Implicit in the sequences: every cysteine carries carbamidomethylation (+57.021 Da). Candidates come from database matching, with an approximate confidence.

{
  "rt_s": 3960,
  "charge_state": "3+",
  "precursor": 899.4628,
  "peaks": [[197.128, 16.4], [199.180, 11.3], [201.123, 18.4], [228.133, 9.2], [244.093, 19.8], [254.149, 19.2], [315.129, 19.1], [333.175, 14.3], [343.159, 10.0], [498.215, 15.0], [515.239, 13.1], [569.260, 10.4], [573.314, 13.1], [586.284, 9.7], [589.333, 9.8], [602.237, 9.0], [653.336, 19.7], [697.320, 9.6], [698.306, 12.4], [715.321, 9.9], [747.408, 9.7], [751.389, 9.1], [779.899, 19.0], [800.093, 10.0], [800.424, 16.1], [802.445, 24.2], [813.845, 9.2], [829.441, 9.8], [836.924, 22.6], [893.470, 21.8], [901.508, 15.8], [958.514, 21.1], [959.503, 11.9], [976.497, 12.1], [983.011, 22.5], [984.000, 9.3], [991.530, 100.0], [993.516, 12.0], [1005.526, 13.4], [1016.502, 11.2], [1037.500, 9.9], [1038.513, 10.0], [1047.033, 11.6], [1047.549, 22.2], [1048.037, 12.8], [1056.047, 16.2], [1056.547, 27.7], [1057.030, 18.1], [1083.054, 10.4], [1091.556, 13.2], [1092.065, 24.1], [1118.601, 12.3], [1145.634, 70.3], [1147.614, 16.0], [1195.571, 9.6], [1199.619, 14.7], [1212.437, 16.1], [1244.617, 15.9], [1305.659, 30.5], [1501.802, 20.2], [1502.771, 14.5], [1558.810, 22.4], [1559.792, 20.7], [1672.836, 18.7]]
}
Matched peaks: 333.175 (y3) | 589.333 (y5) | 802.445 (y7) | 901.508 (y8) | 1145.634 (y10) | 573.314 (y10++) | 1305.659 (y11) | 653.336 (y11++) | 1501.802 (y13) | 751.389 (y13++) | 1558.810 (y14) | 779.899 (y14++) | 1672.836 (y15) | 836.924 (y15++) | 893.470 (y16++) | 991.530 (y18++) | 1056.047 (y19++) | 1091.556 (y20++) | 201.123 (b2) | 515.239 (b5) | 586.284 (b6) | 715.321 (b7) | 983.011 (y18-NH3++) | 1047.033 (y19-H2O++) | 1047.549 (y19-NH3++) | 1083.054 (y20-NH3++) | 254.149 (b3-H2O) | 498.215 (b5-NH3) | 569.260 (b6-NH3) | 697.320 (b7-H2O) | 698.306 (b7-NH3) | 197.128 (internal PV) | 228.133 (internal LN) | 244.093 (internal NE) | 315.129 (internal ANE) | 1056.547 (y19++ isotope) | 1092.065 (y20++ isotope)
Proposed peptide: LSANEAEPVLNGPVCPFVNVQKGEK
How sure: 99%
Alternatives: none found
Modified residues: only the fixed ones; Molecular formula: C118H190N32O38S; Theoretical neutral mass: 2695.3640 Da; Precursor error: +1.0 ppm; Intensity explained: 69%; Backbone bonds with an ion: 14 of 24; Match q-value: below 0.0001; Protein: Isoleucine--tRNA ligase, cytoplasmic (100119155, A0A7M7GD49); Observed mass: 2695.367 Da; Order taken from the database: L1-S2, A3-E5, P8-V9, P13-V14, P16-F17, N19-V20, Q21-K22, G23-K25

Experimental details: The material is from Nasonia vitripennis. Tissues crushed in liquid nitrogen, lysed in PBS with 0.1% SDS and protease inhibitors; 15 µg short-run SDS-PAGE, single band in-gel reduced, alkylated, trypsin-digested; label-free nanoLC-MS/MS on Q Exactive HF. Cleavage enzyme: trypsin. Note that the instrument was Q Exactive HF.